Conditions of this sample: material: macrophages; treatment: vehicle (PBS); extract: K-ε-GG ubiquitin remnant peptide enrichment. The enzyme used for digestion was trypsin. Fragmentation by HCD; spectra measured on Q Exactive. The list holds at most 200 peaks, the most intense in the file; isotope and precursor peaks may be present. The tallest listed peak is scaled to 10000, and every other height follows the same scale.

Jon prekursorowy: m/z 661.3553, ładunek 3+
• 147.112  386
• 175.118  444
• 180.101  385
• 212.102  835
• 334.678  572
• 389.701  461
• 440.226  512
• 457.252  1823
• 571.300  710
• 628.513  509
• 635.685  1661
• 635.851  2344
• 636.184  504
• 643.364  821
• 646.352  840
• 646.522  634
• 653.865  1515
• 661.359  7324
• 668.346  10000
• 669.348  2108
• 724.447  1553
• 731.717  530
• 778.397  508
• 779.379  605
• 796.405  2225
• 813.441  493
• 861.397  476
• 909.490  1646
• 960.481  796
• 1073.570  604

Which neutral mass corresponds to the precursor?
The calculation (m/z − 1.00728) × 3 returns 1981.044 Da.

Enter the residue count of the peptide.
It contains 16 residues.

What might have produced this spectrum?
1) IM[+15.9949]K[+114.0429]QTEVLLQPNPNAR [99%]

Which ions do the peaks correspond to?
y(1)	175.118
int. PN	212.102
y(6)^2	334.678
y(4)-NH3	440.226
y(4)	457.252
y(5)	571.300
y(6)	668.346
y(6) iso1	669.348
y(7)-NH3	779.379
y(7)	796.405
y(8)	909.490
b(7)	960.481
b(8)	1073.570

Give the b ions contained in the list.
b7 and b8.

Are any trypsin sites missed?
The peptide contains none.

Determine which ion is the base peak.
The signal at m/z 668.346 is annotated y(6): the last 6 residues (PNPNAR), charge 1+.